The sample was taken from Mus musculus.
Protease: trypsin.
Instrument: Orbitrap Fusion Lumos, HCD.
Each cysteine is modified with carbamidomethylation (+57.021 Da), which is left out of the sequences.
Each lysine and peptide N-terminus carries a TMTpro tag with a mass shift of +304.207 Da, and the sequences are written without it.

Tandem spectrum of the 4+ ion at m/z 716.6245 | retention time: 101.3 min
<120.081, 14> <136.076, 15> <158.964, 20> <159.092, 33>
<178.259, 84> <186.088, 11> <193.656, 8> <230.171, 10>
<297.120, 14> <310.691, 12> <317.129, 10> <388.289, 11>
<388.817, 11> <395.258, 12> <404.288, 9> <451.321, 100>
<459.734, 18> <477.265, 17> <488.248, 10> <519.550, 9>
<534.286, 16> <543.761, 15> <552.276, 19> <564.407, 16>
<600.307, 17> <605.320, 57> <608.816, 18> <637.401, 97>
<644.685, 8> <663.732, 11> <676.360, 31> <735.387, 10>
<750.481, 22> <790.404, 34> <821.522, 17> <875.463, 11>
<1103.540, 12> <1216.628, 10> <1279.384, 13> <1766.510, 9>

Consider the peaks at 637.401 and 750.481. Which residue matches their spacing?
The gap comes to 113.080. The residue that fits is leucine or isoleucine (L/I), residue mass 113.084.

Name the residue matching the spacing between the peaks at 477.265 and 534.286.
The gap amounts to 57.021; the matching residue is glycine (G) at residue mass 57.021.

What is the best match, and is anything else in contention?
GDGAANQGQIFEAYNMAALWK 0.99

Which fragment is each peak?
- y1, 451.321
- y2, 637.401
- y3, 750.481
- y4, 821.522
- b2, 477.265
- b3, 534.286
- b4, 605.320
- b5, 676.360
- b6, 790.404
- b9, 1103.540
- b10, 1216.628
- y2-NH3^2, 310.691
- internal AN, 186.088
- internal NMA, 317.129
- Imm-F, 120.081
- Imm-Y, 136.076
- Imm-W, 159.092